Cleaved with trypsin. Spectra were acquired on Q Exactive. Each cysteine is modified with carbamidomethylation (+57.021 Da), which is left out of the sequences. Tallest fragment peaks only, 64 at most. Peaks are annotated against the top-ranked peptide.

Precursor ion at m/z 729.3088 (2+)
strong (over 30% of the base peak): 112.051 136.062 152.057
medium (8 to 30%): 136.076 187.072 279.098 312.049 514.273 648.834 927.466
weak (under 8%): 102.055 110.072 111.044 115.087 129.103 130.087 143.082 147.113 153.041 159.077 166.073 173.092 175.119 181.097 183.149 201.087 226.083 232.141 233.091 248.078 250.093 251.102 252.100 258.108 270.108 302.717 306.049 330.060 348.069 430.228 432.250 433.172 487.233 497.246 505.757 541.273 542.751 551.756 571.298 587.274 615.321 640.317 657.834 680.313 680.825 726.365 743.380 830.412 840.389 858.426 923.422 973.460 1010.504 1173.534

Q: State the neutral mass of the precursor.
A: The neutral mass is 1456.603 Da, from (m/z − 1.00728) × 2.

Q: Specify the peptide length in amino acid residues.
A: The peptide has 13 residues.

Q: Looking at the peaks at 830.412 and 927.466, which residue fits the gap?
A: The peaks are 97.054 apart, matching proline (P) with residue mass 97.053.

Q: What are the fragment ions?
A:
* 136.076 = imm(Y)
* 175.119 = y1
* 232.141 = y2
* 251.102 = a2
* 279.098 = b2
* 433.172 = b4-H3PO4
* 497.246 = y5-NH3
* 505.757 = y10-H3PO4²⁺
* 514.273 = y5
* 541.273 = y11-H3PO4²⁺
* 615.321 = y6
* 680.313 = parent-H3PO4²⁺
* 743.380 = y7
* 830.412 = y8
* 927.466 = y9
* 1010.504 = y10-H3PO4

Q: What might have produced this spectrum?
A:
* YDAT(+79.97)PSQTPGQGR [0.99]

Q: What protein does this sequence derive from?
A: Uncharacterized protein (NCU07385, Q7S2H7), residues 209 to 221.